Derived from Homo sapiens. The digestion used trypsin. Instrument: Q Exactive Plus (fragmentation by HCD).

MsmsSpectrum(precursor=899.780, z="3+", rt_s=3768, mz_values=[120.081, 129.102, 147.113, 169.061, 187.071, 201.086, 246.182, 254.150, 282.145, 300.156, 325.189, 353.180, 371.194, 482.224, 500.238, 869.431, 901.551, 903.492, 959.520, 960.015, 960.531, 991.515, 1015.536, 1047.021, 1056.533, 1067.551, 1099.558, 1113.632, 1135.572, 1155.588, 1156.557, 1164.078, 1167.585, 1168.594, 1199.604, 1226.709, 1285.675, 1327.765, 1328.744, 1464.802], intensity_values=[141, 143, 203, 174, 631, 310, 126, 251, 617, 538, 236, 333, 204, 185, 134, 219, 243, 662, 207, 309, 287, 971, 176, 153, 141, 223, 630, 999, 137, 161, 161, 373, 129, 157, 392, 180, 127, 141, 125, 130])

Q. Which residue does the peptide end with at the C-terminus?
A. That is lysine (K).

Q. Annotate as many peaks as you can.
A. 147.113 (y1 +K), 246.182 (y2 +V), 903.492 (y8), 1113.632 (y10 +PL), 1226.709 (y11 +L), 1327.765 (y12 +T), 991.515 (y17++), 1099.558 (y19++ +SE), 1164.078 (y20++ +E), 1199.604 (y21++ +A), 187.071 (b2 +EG), 300.156 (b3 +L), 371.194 (b4 +A), 500.238 (b5 +E), 129.102 (y1-H2O), 959.520 (y17-CH4SO++), 1047.021 (y18-H2O++), 1067.551 (y19-CH4SO++), 169.061 (b2-H2O), 282.145 (b3-H2O), 353.180 (b4-H2O), 482.224 (b5-H2O), 201.086 (int(AE)), 120.081 (immonium F), 960.015 (y17-CH4SO++ iso1)

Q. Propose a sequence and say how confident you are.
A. EGLAESEPM[Oxidation]IC[Carbamidomethyl]HTLPLPEGFQVVK
Confidence: high, 99%

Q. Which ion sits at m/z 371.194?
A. The signal at m/z 371.194 is annotated b4: the first 4 residues (EGLA), charge 1+.

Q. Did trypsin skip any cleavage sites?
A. No, none.

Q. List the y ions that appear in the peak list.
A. y1, y2, y8, y10, y11, y12, y17, y19, y20 and y21.

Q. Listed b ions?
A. b2, b3, b4 and b5.